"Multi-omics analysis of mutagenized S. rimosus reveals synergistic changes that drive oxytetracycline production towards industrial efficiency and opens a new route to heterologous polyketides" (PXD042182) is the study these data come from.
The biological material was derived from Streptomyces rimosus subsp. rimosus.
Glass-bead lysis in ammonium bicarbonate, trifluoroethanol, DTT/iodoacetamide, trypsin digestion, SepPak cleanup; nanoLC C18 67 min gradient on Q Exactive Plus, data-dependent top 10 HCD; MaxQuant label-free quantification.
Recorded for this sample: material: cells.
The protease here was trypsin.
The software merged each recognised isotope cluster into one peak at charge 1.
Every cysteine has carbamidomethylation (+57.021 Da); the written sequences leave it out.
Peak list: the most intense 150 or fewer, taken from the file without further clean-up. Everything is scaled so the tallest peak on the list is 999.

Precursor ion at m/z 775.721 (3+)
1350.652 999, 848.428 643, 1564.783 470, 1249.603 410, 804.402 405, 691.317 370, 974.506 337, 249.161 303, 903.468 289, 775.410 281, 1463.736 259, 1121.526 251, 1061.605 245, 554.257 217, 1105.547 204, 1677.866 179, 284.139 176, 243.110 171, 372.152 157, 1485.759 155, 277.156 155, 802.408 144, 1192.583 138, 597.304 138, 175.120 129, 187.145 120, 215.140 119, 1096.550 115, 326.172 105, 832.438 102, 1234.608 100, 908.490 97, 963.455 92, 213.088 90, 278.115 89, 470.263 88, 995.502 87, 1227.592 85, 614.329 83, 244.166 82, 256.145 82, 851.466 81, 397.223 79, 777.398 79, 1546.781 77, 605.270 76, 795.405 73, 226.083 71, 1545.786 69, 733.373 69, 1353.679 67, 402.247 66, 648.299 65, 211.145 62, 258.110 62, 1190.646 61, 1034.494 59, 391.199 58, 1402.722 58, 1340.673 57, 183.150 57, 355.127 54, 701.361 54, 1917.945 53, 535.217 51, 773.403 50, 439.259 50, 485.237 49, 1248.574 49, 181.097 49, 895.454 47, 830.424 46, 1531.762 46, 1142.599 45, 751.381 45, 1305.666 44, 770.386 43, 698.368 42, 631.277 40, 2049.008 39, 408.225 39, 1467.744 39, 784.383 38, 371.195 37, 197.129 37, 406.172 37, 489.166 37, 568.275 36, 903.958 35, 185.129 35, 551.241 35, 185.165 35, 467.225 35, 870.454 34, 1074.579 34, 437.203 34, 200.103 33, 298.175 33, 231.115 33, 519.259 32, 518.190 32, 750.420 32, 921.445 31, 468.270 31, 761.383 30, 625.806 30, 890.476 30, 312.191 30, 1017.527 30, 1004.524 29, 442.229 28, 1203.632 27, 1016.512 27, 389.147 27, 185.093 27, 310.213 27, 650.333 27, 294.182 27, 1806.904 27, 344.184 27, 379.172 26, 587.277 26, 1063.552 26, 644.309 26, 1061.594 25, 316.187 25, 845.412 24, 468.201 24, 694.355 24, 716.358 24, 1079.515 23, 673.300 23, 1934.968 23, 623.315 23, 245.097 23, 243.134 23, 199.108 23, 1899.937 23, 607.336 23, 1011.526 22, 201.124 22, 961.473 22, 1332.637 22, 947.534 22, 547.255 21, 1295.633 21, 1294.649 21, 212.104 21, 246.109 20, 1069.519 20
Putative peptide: IYNQEITITGSMAVLHSYER (very high)
Modified residues: none; Chemical formula: C102H161N27O33S; Share of listed intensity explained: 51%; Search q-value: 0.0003; Protein: 2-deoxy-scyllo-inosamine dehydrogenase (SRIMR7_38210, A0ABY3ZD03); Precursor neutral mass: 2324.141 Da; Stretches of unproven order: I1-Y2, Y18-E19
Peak assignments:
* 175.120 = y1
* 187.145 = int. IT-CO
* 197.129 = int. IT-H2O
* 215.140 = int. IT
* 243.110 = int. NQ
* 243.134 = int. EI
* 246.109 = int. TGS
* 249.161 = a2
* 258.110 = int. QE
* 277.156 = b2
* 278.115 = int. YN
* 298.175 = int. TIT-H2O
* 316.187 = int. TIT
* 326.172 = int. EIT-H2O
* 344.184 = int. EIT
* 371.195 = int. QEI
* 372.152 = int. NQE
* 391.199 = b3
* 406.172 = int. YNQ
* 467.225 = y3
* 485.237 = int. NQEI
* 519.259 = b4
* 535.217 = int. YNQE
* 554.257 = y4
* 631.277 = b5-NH3
* 648.299 = b5
* 673.300 = y5-H2O
* 691.317 = y5
* 761.383 = b6
* 804.402 = y6
* 830.424 = y15-H2O^2
* 845.412 = b7-NH3
* 903.468 = y7
* 903.958 = y16^2
* 974.506 = y8
* 1105.547 = y9
* 1192.583 = y10
* 1249.603 = y11
* 1332.637 = y12-H2O
* 1350.652 = y12
* 1463.736 = y13
* 1546.781 = y14-H2O
* 1564.783 = y14
* 1677.866 = y15
* 1806.904 = y16
* 1917.945 = y17-NH3
* 1934.968 = y17
* 2049.008 = y18